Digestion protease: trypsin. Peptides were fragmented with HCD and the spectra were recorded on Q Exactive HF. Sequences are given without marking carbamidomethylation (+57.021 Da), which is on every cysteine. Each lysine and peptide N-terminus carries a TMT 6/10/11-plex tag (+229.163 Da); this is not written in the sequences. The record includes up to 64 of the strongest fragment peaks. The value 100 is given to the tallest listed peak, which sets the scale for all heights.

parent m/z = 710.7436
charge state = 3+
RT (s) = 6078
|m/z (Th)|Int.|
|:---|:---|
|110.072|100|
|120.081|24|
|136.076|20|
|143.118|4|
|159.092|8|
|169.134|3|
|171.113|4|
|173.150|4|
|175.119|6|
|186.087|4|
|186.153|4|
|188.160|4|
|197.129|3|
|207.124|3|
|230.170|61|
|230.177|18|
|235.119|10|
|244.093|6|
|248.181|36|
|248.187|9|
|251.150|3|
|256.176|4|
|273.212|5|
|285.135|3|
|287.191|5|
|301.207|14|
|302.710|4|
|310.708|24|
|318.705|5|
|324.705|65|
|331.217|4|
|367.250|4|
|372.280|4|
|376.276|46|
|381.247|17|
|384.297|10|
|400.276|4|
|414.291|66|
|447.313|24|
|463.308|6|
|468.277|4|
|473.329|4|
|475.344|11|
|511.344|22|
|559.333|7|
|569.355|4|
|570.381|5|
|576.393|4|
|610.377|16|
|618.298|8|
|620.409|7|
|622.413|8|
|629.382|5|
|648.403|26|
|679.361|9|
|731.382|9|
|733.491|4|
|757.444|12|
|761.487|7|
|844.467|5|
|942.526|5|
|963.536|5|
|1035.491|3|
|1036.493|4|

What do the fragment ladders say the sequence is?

With a charge of 3+, the precursor at m/z 710.7436 amounts to 2129.209 Da as a neutral molecule.

The y series is read from the C-terminus and starts from water plus a proton (19.018):
y1 376.276: +357.258 = K(+229.16)
y2 447.313: +71.037 = A
y3 610.377: +163.064 = Y
y4 757.444: +147.067 = F
y6 942.526: +185.082 = a gap (could be A + N, or G + Q, in either order)
Last y ion to whole peptide (MH+): 1187.69 = a stretch of undetermined residues

b series (read from the N-terminus; start 1.007, a proton):
b1 301.207: +300.200 = A with the terminal +229.16
b2 414.291: +113.084 = L/I
b3 511.344: +97.053 = P
b4 648.403: +137.059 = H
b5 761.487: +113.084 = L/I

From b 761.487, y 942.526 and the neutral mass: 427.21 = a stretch of undetermined residues

Together the steps give ALPHL<gap 427.21><gap 185.082>FYAK, with each open stretch written as its mass. Leu and Ile weigh the same, so both are written L.

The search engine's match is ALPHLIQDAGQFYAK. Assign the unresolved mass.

427.21 = IQDA (calculated 427.207)
185.082 = GQ (calculated 185.080)
Its calculated mass is 2129.204 Da, and the precursor gives 2129.209.

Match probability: 99%
Marked peaks:
  376.28 y1+
  447.31 y2+
  610.38 y3+
  757.44 y4+
  942.53 y6+
  301.21 b1+
  414.29 b2+
  511.34 b3+
  648.40 b4+
  324.71 b4++
  761.49 b5+
  381.25 b5++
  559.33 b8++
  273.21 a1+
  620.41 a4+
  733.49 a5+
  186.09 int. GQ
  207.12 int. PH-CO
  235.12 int. PH
  244.09 int. QD
  251.15 int. HL
  110.07 imm(H)
  120.08 imm(F)
  136.08 imm(Y)
  230.17 intact tag